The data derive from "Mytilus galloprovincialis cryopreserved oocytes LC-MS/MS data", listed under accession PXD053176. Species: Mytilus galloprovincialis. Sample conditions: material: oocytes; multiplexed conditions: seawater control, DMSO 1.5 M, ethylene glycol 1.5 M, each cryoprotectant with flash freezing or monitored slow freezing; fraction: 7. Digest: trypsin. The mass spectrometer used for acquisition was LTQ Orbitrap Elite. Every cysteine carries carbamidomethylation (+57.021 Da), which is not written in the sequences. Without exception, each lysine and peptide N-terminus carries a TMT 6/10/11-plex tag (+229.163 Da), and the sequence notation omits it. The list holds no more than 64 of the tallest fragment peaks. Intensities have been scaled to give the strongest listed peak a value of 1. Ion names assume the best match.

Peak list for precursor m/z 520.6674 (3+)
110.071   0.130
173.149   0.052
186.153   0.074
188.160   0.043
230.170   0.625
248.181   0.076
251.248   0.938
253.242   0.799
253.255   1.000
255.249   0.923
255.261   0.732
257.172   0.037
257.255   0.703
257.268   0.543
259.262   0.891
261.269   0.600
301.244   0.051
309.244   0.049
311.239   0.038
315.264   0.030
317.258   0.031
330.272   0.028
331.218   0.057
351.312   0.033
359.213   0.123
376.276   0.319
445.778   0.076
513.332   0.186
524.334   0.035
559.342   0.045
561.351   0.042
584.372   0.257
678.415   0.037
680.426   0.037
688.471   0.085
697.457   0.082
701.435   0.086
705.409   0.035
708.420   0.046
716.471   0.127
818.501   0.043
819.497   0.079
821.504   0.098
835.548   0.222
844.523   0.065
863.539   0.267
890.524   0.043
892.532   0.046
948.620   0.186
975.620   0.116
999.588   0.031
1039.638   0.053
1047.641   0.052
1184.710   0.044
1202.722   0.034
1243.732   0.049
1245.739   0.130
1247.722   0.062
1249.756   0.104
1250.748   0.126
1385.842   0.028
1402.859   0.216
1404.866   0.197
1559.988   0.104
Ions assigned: 376.276 (y1), 513.332 (y2), 257.172 (y2^2+), 584.372 (y3), 697.457 (y4), 844.523 (y5), 359.213 (b1), 716.471 (b2), 863.539 (b3), 524.334 (b5^2+), 1184.710 (b6), 680.426 (y4-17), 331.218 (a1), 688.471 (a2), 835.548 (a3), 1559.988 (prec), 110.071 (imm. H), 230.170 (whole tag)
Peptide: EKFIAHK (confidence 0.99)
Molecular formula: C65[13C]12H125N14[15N]3O16 | Calculated monoisotopic mass: 1558.9804 Da | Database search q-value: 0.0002 | Measured neutral mass: 1558.980 Da